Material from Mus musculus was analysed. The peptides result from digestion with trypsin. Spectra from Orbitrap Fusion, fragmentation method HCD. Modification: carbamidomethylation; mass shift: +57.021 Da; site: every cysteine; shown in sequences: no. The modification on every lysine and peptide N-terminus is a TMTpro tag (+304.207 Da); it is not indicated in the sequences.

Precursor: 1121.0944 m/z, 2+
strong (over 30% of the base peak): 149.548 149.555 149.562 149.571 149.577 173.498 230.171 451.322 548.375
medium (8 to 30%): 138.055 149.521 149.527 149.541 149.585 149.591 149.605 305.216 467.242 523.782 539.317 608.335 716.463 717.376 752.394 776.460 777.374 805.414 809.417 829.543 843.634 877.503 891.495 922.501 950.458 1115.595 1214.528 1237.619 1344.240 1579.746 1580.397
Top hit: GFNEGLWEIDNNPK, 99%
Modified residues: only the fixed ones | Formula: C89[13C]14H155N21[15N]4O30 | Theoretical neutral mass: 2240.1723 Da | Error: +0.9 ppm | Share of listed intensity explained: 30% | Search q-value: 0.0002 | Source protein: PC4 and SFRS1-interacting protein (Psip1, Q99JF8) | Position in protein: 76-89 | Taxon: Mus musculus | Residues the ladder does not order: G1-E4, W7-E8
Assignments:
305.216 cleaved tag
451.322 y1
548.375 y2
752.394 b4
776.460 y4
809.417 b5
891.495 y5
922.501 b6
1115.595 y7-H2O
1237.619 b8